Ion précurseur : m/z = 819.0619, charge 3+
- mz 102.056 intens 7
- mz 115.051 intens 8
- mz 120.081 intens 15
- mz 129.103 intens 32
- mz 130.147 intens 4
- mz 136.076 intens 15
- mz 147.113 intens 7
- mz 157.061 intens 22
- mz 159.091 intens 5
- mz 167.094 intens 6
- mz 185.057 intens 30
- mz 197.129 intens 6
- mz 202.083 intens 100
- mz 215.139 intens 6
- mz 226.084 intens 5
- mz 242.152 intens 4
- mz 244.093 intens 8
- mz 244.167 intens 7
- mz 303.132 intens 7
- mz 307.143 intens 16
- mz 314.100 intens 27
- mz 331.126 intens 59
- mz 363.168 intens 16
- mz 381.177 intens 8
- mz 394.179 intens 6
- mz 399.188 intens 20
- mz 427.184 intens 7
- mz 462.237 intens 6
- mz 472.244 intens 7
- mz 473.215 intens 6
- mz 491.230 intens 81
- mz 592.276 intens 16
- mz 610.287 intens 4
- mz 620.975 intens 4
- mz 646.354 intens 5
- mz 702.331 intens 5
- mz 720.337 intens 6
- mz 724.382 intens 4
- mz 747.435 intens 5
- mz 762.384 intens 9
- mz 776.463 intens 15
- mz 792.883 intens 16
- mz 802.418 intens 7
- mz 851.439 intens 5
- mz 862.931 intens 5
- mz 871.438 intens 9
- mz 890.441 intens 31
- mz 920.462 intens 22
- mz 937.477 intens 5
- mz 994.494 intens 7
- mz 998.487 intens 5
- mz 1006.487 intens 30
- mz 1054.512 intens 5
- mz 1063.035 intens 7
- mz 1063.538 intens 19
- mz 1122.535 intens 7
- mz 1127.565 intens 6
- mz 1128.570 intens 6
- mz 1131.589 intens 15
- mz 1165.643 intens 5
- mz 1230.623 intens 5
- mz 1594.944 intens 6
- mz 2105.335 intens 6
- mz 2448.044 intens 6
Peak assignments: 102.056 = Imm-E | 129.103 = y1-H2O | 147.113 = y1 | 185.057 = b2-NH3 | 202.083 = b2 | 226.084 = NE-H2O internal | 242.152 = LQ internal | 244.093 = NE internal | 303.132 = a3 | 307.143 = y2 | 314.100 = b3-NH3 | 331.126 = b3 | 394.179 = y3 | 427.184 = b4-NH3 | 473.215 = y4-H2O | 491.230 = y4 | 592.276 = y5 | 702.331 = y6-H2O | 720.337 = y6 | 792.883 = y13++ | 890.441 = y8 | 920.462 = y16++ | 1006.487 = y18++ | 1054.512 = y19-NH3++ | 1063.035 = y19++ | 1127.565 = y20++ | 1131.589 = y10
Suggested sequence: SNELGDVGVH[Carbamidomethyl]C[Carbamidomethyl]VLQGLQTPSC[Carbamidomethyl]K
ID confidence: moderate, 75%
Could also be: another sequence or form (very weak, 25%)
Measured neutral mass: 2454.164 Da

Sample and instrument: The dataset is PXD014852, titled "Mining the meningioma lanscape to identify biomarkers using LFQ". Organism(s): Homo sapiens. The proteins underwent trypsin digestion. Instrument = Q Exactive; fragmentation = HCD.